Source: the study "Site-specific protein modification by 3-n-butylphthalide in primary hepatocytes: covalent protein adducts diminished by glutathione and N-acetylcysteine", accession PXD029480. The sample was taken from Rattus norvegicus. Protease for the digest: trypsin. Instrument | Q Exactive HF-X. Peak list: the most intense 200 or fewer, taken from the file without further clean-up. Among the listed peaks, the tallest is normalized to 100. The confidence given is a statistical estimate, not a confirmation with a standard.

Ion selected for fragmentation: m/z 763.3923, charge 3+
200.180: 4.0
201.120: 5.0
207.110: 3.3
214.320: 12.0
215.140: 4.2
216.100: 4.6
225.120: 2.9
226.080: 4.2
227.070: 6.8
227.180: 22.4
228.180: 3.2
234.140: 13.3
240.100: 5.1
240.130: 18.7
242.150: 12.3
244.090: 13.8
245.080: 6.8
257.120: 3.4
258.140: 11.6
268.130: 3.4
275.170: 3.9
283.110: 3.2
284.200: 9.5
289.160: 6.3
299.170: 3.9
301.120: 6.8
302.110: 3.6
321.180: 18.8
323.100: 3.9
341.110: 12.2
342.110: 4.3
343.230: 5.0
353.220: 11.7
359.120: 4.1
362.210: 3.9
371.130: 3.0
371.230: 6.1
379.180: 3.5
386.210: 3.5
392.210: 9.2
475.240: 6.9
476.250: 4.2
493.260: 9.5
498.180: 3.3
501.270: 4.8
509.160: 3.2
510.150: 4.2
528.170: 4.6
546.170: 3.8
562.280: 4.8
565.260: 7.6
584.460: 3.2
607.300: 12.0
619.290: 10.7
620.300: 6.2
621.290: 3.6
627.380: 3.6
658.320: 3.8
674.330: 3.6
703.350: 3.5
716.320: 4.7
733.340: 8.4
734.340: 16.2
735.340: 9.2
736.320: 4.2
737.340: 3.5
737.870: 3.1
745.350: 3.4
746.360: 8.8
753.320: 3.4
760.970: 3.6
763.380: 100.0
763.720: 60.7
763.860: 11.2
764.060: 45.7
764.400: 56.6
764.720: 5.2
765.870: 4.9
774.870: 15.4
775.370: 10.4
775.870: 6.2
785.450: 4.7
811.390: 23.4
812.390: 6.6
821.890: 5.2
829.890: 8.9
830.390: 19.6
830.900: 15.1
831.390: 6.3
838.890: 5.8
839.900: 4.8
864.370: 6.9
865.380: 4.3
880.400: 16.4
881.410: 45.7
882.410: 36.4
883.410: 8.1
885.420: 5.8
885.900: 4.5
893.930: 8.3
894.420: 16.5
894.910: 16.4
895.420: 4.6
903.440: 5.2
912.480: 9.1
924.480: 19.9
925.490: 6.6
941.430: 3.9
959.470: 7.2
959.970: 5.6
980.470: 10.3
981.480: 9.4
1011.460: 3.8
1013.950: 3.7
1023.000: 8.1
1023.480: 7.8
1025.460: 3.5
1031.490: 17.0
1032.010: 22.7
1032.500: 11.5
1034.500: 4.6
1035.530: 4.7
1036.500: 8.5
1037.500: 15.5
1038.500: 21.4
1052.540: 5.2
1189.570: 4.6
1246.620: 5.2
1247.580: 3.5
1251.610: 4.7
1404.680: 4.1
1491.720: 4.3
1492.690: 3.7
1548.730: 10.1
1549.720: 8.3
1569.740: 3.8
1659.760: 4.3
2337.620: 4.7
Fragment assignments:
- 234.140: y2
- 284.200: b3
- 299.170: int(QLG)
- 321.180: y3
- 343.230: a4
- 353.220: b4-H2O
- 371.230: b4
- 392.210: y4
- 475.240: y5-H2O
- 493.260: y5
- 607.300: y6
- 674.330: y13 2+
- 737.340: y7-NH3
- 746.360: y15 2+
- 765.870: y16-H2O 2+
- 774.870: y16 2+
- 775.370: y16 2+ 13C
- 775.870: y16 2+ 13C2
- 811.390: y8
- 812.390: y8 13C
- 829.890: y17-H2O 2+
- 830.390: y17-NH3 2+
- 838.890: y17 2+
- 893.930: y18-H2O 2+
- 894.420: y18-NH3 2+
- 924.480: y9
- 925.490: y9 13C
- 959.470: y19 2+
- 959.970: y19 2+ 13C
- 1023.000: y21-NH3 2+
- 1031.490: y21 2+
- 1035.530: y10-NH3
- 1052.540: y10
- 1189.570: y11
- 1246.620: y12
- 1404.680: y14
- 1491.720: y15
- 1548.730: y16
- 1549.720: y16 13C
- 1659.760: y17-NH3
Plausible peptides:
* ILGSLQQGSGTGHQLGFNTASSK (99%)
Modifications: none; Elemental formula: C97H158N30O34; Monoisotopic mass: 2287.1557 Da; Explained intensity: 27%; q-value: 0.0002; Protein match: Patatin-like phospholipase domain-containing protein 7 (Pnpla7, Q5BK26); Position in protein: 716-738; Measured neutral mass: 2287.155 Da; Residues the ladder does not order: L5-Q6, G16-F17, S22-K23